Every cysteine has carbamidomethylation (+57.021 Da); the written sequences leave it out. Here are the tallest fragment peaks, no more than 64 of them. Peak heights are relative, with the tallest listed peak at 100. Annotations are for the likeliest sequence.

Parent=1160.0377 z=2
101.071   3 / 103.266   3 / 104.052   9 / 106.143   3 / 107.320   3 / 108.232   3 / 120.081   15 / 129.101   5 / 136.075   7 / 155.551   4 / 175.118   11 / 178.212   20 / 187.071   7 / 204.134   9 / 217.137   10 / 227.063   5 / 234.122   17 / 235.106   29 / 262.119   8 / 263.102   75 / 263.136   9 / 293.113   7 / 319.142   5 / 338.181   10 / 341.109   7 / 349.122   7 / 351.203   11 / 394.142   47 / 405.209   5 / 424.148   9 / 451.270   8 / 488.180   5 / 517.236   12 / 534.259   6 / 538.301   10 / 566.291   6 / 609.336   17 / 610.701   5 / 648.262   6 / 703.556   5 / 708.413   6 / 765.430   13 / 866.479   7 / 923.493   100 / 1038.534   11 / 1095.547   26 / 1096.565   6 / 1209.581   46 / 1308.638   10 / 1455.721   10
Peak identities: y1 +R at 175.118 | y2 +Y at 338.181 | y3 +I at 451.270 | y4 +S at 538.301 | y5 +A at 609.336 | y6 +V at 708.413 | y7 +G at 765.430 | y8 +T at 866.479 | y9 +G at 923.493 | y10 +D at 1038.534 | y11 +G at 1095.547 | y12 +N at 1209.581 | y13 +V at 1308.638 | y14 +F at 1455.721 | b2 +DF at 263.102 | b3 +M at 394.142 | a2 at 235.106 | Q immonium at 101.071 | M immonium at 104.052 | F immonium at 120.081 | Y immonium at 136.075
Top candidate: DFMIQGGDFVNGDGTGVASIYR
Probability: 0.99
Next best: none close
Chemical formula: C101H151N27O34S; Precursor mass error: -1.2 ppm; Explained intensity: 69%; Bonds covered: 16 of 21; Precursor neutral mass: 2318.061 Da; Order taken from the database: D1-F2, I4-D8

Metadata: Cell line proteomes, likely fractionated for deep coverage and in part stable isotope labelled; LC-MS/MS on Orbitrap Fusion Lumos; reprocessed with MaxQuant. Digestion: trypsin. Analysis was carried out on Orbitrap Fusion Lumos.